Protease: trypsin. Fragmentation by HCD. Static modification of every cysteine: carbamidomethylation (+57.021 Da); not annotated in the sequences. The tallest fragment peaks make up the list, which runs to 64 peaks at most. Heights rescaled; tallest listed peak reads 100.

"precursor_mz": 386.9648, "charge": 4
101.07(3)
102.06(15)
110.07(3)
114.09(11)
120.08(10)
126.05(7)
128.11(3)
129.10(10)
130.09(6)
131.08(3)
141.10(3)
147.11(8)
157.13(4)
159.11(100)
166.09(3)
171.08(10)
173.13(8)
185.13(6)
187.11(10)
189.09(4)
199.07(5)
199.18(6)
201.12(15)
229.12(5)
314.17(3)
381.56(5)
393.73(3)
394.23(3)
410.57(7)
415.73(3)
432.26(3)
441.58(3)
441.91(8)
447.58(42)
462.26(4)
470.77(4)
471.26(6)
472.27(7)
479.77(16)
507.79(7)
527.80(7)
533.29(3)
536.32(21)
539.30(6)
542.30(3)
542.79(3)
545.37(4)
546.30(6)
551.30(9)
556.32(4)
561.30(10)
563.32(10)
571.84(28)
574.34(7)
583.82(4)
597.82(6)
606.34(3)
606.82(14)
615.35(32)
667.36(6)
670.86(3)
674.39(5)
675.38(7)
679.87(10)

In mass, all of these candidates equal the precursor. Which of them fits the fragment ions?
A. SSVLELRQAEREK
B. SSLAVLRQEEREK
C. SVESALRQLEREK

Select C (SVESALRQLEREK). Totals of matched b and y ions: 3 for A, 3 for B and 12 for C.

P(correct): 0.99
Marked peaks: a(2) (159.11) | y(10)(2+) (615.35) | y(9)(2+) (571.84) | y(8)(2+) (536.32) | y(7)(2+) (479.77) | imm(E) (102.06) | int. VE-28 (201.12) | y(11)(2+) (679.87) | y(4) (561.30) | y(1)-18 (129.10) | b(2) (187.11) | y(9)-17(2+) (563.32) | y(1) (147.11) | y(10)(3+) (410.57) | y(8)-17(2+) (527.80) | y(7)-17(2+) (471.26) | y(1)-17 (130.09) | int. AL (185.13) | y(5) (674.39) | int. VE (229.12) | y(9)(3+) (381.56) | int. AL-28 (157.13) | y(7)-18(2+) (470.77) | imm(Q) (101.07) | y(11)-18(2+) (670.86) | y(3) (432.26) | y(10)-18(2+) (606.34)